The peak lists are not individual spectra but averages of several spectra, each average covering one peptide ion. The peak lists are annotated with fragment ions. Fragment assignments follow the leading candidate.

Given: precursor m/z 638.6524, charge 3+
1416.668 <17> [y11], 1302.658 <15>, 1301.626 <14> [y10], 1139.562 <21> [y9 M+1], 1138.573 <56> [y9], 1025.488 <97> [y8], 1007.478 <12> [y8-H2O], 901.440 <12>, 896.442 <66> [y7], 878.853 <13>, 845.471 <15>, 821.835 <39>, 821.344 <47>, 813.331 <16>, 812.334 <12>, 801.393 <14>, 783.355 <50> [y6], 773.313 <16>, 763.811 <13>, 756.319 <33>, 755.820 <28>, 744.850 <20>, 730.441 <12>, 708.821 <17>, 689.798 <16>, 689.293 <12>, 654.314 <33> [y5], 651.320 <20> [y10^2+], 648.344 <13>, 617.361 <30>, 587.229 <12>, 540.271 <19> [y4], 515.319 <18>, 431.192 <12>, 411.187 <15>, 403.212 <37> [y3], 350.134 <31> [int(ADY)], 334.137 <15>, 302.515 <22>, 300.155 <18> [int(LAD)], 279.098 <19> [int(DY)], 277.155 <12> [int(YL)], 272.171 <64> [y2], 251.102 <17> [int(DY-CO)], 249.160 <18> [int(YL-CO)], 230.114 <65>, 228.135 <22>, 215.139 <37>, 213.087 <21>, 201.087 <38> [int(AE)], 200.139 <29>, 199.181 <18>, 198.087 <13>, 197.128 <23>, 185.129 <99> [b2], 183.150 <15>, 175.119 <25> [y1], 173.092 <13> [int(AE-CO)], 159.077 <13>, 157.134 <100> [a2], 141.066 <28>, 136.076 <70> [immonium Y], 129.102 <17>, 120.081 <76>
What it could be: {"IAELADYLELENHMPR": "almost certain, 99%"}
Calculated mass: 1912.9353 Da
Share of listed intensity explained: 53%
Backbone bonds with an ion: 12 of 15
Organism: Escherichia coli
Order taken from the database: I1-A2, E3-A5

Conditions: The biological material was derived from Escherichia coli. Fragmentation: HCD.